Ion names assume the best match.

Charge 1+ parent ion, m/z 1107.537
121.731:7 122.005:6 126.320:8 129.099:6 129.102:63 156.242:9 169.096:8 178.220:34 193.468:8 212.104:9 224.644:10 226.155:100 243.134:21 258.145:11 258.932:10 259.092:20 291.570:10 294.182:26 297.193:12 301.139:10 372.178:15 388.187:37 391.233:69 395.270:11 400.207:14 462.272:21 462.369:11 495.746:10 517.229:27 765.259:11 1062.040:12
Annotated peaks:
  294.182 y2 +KF
  391.233 y3 +P
  462.272 y4 +A
  388.187 b3 +(pyro)-QYL
  517.229 b4 +E
  297.193 internal APK
  372.178 internal LEE
Possible peptides: {"(pyro)-QYLEEAPKF": "99%"}
Elemental formula: C53H74N10O16
Monoisotopic mass: 1106.5284 Da
Protein match: Trafficking protein particle complex subunit 6A (TRAPPC6A, O75865)
Taxon: Homo sapiens

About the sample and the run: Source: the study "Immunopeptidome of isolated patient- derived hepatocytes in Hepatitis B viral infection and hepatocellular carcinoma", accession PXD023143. The sample analysed here came from Homo sapiens. No enzymatic digestion preceded the measurement of these peptides. The measurements used Orbitrap Fusion Lumos as the mass spectrometer and HCD for fragmentation.